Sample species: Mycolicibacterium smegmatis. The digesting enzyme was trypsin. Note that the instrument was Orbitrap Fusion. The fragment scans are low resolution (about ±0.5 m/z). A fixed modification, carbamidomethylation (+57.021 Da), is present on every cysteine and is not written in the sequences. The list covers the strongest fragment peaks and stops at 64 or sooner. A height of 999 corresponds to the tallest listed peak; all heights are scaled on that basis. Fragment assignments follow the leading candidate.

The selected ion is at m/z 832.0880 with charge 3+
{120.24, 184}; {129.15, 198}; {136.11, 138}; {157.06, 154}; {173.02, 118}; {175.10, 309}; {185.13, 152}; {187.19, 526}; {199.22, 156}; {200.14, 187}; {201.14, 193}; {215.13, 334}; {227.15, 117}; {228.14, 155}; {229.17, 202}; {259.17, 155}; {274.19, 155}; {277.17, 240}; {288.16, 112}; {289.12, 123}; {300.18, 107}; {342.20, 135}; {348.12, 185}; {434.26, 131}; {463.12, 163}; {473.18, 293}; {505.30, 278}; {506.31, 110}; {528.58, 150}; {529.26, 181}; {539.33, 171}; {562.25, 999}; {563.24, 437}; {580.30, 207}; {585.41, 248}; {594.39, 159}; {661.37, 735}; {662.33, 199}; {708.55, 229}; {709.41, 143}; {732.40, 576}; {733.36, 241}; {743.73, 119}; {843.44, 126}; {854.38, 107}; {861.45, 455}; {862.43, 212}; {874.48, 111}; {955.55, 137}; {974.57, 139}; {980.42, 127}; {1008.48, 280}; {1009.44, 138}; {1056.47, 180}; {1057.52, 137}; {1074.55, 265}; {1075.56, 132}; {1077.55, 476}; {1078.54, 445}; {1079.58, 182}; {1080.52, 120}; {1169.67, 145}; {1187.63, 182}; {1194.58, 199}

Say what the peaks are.
175.10: y(1) +R, 274.19: y(2) +V, 434.26: y(3) +C, 505.30: y(4) +A, 562.25: y(5) +G, 661.37: y(6) +V, 732.40: y(7) +A, 861.45: y(8) +E, 1008.48: y(9) +F, 1079.58: y(10) +A, 1194.58: y(11) +D, 215.13: b(2) +LT, 874.48: b(8), 1074.55: b(10) +VT, 1187.63: b(11) +I, 594.39: b(11)^2, 708.55: b(13)^2 +ID, 843.44: y(8)-H2O, 955.55: b(9)-H2O, 1169.67: b(11)-H2O, 585.41: b(11)-H2O^2, 187.19: a(2), 120.24: F immonium, 506.31: y(4) iso1, 563.24: y(5) iso1, 662.33: y(6) iso1, 733.36: y(7) iso1, 862.43: y(8) iso1, 1009.44: y(9) iso1, 1075.56: b(10) iso1, 1080.52: y(10) iso1

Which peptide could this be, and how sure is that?
LTDGTEKEVTIIDAFEAVGACVR - 99%

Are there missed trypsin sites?
1 left uncut: after K7.

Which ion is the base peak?
The peak at m/z 562.25 belongs to y(5), i.e. the last 5 residues (GACVR), charge 1+.

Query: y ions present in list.
y1, y2, y3, y4, y5, y6, y7, y8, y9, y10 and y11.

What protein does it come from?
Dihydroxy-acid dehydratase (ilvD, I7FCR6), residues 166 to 188.